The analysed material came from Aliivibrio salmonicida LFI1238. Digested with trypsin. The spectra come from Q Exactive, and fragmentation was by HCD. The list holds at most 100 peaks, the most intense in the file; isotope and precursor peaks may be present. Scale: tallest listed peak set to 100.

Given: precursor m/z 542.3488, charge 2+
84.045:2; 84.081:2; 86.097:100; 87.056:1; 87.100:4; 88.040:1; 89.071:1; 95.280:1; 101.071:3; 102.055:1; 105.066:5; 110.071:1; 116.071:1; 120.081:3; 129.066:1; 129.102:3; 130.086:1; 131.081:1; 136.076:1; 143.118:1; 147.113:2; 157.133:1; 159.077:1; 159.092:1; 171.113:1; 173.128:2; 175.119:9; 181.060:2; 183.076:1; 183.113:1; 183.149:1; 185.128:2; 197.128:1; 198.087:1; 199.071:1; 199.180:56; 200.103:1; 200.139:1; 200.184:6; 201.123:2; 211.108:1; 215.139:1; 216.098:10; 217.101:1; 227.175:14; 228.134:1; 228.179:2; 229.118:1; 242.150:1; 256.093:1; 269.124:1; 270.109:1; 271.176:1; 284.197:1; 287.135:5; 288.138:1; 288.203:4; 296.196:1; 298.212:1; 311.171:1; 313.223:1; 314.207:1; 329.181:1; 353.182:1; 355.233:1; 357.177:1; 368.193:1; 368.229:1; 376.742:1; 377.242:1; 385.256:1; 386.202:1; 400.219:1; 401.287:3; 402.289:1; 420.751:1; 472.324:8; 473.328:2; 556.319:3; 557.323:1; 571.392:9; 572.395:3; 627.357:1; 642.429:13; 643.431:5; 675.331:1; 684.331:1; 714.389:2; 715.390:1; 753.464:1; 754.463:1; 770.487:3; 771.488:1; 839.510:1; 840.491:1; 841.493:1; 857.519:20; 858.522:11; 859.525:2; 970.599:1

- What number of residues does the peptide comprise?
  Length: 10 residues.

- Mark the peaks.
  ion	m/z
y1	175.12
y2	288.20
y3	401.29
y4	472.32
y5	571.39
y6	642.43
y7	770.49
y8	857.52
y9	970.60
b2	227.18
b3	314.21
y2-NH3	271.18
y7-NH3	753.46
y8-H2O	839.51
y8-NH3	840.49
y8-NH3++	420.75
b3-H2O	296.20
a2	199.18
int(AV-CO)	143.12
int(AI-CO)	157.13
int(AV)	171.11
int(IS-CO)	173.13
int(IS-H2O)	183.11
int(AI)	185.13
int(SQ-H2O)	198.09
int(QA)	200.10
int(IS)	201.12
int(SQ)	216.10
int(AVA)	242.15
int(SQA-H2O)	269.12
int(VAI)	284.20
int(SQA)	287.14
int(AII)	298.21
int(ISQ-H2O)	311.17
int(ISQ)	329.18
int(AVAI)	355.23
int(SQAV)	386.20
int(ISQA)	400.22
immonium Q-NH3	84.05
immonium L/I	86.10
immonium Q	101.07
immonium L/I iso1	87.10
a2 iso1	200.18
int(SQ) iso1	217.10
b2 iso1	228.18
int(SQA) iso1	288.14
y3 iso1	402.29
y4 iso1	473.33
y5 iso1	572.40
y6 iso1	643.43
y7-NH3 iso1	754.46
y7 iso1	771.49
y8-NH3 iso1	841.49
y8 iso1	858.52
y8 iso2	859.53

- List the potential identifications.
  LISQAVAIIR
Confidence in the match: firm
Alternatives: none

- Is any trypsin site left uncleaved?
  Missed sites: 0.

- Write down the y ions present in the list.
  y1, y2, y3, y4, y5, y6, y7, y8 and y9.